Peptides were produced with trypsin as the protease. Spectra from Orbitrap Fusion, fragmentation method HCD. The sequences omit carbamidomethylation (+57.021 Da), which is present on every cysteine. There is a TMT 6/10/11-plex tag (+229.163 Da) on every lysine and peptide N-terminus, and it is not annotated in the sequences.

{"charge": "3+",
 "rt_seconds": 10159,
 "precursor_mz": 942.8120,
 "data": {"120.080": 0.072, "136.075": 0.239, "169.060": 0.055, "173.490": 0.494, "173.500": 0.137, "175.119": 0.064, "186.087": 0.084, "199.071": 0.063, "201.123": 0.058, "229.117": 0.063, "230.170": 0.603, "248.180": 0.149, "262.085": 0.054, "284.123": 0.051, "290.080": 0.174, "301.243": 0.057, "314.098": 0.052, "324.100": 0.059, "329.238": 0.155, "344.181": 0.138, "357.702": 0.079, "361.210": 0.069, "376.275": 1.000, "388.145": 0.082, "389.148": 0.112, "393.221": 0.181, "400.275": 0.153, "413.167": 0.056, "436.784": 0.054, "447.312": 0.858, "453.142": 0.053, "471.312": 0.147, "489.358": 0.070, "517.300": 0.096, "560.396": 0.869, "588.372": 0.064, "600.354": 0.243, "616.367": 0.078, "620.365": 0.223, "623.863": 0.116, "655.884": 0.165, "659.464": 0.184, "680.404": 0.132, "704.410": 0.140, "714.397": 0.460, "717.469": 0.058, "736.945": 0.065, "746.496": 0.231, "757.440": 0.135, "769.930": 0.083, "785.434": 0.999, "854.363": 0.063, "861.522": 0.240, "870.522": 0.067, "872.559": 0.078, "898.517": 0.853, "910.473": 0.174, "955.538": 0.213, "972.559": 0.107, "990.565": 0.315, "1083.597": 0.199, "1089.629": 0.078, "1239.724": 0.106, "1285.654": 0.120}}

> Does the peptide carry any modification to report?
No modifications to list.

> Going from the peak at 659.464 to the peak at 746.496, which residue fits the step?
Here the gap is 87.032, a match for serine (S) with its residue mass of 87.032.

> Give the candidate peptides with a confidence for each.
1) VAAENAIGQSDYCEVEDSVLAK	very strong, 99%

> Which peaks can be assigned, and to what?
376.275 -> y1 | 447.312 -> y2 | 560.396 -> y3 | 659.464 -> y4 | 746.496 -> y5 | 861.522 -> y6 | 990.565 -> y7 | 1089.629 -> y8 | 329.238 -> b1 | 400.275 -> b2 | 471.312 -> b3 | 600.354 -> b4 | 714.397 -> b5 | 785.434 -> b6 | 898.517 -> b7 | 955.538 -> b8 | 1083.597 -> b9 | 1285.654 -> b11 | 972.559 -> y7-H2O | 301.243 -> a1 | 757.440 -> a6 | 870.522 -> a7 | 186.087 -> internal-NA | 201.123 -> internal-EV-CO | 229.117 -> internal-EV | 262.085 -> internal-CE-CO | 290.080 -> internal-CE | 324.100 -> internal-YC | 388.145 -> internal-GQSD | 389.148 -> internal-CEV | 453.142 -> internal-YCE | 136.075 -> imm Y | 230.170 -> cleaved tag

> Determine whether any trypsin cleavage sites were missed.
Missed sites: 0.

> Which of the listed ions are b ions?
b1, b2, b3, b4, b5, b6, b7, b8, b9 and b11.

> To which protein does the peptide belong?
Titin (A0A480SN35), residues 8932 to 8953; the same sequence is also encoded elsewhere (other genes: 18).